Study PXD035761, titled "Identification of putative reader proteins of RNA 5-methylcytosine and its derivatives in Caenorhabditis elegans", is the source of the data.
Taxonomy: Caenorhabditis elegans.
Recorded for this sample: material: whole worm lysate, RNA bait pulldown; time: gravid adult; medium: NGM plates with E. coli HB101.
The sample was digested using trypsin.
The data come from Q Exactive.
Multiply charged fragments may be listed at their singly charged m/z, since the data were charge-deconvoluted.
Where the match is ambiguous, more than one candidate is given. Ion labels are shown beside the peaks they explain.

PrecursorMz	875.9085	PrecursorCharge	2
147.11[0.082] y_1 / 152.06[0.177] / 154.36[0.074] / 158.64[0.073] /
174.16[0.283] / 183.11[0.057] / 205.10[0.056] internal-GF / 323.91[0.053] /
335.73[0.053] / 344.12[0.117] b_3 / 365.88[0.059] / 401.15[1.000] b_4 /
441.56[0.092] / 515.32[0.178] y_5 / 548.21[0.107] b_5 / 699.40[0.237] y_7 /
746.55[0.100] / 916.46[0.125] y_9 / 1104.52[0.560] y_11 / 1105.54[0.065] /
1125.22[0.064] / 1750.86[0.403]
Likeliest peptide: C(+39.99)SIGFVTSGC(+57.02)PSPTLGK
How sure: 70%